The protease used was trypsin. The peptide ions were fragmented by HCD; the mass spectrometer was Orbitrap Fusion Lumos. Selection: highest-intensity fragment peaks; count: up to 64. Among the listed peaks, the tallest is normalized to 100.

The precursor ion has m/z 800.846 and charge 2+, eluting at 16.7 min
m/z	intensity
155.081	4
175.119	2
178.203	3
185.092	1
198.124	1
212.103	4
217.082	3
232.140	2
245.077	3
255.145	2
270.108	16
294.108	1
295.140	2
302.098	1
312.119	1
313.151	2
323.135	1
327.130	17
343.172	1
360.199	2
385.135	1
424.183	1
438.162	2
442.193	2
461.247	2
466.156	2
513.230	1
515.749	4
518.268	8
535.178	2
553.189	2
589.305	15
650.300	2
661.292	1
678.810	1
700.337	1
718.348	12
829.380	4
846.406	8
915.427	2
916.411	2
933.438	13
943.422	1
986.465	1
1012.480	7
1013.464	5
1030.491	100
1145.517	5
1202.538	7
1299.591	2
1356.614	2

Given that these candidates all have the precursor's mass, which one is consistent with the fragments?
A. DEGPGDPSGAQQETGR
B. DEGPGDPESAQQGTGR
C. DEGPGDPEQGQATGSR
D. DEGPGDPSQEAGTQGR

Answer: D

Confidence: 99%
Fragment ions: internal-GP at 155.08 | y1+ at 175.12 | internal-PS at 185.09 | internal-GPG at 212.10 | a2+ at 217.08 | y2+ at 232.14 | b2+ at 245.08 | internal-PGD at 270.11 | internal-PSQ-H2O at 295.14 | b3+ at 302.10 | internal-PSQ at 313.15 | internal-GPGD at 327.13 | y3-NH3+ at 343.17 | y3+ at 360.20 | b5-H2O+ at 438.16 | internal-PSQE at 442.19 | y4+ at 461.25 | internal-PSQEA at 513.23 | y10++ at 515.75 | y5+ at 518.27 | b6-H2O+ at 553.19 | y6+ at 589.31 | y13++ at 650.30 | y14++ at 678.81 | y7-H2O+ at 700.34 | y7+ at 718.35 | y8-NH3+ at 829.38 | y8+ at 846.41 | y9-H2O+ at 915.43 | y9-NH3+ at 916.41 | y9+ at 933.44 | y10-H2O+ at 1012.48 | y10-NH3+ at 1013.46 | y10+ at 1030.49 | y11+ at 1145.52 | y12+ at 1202.54 | y13+ at 1299.59 | y14+ at 1356.61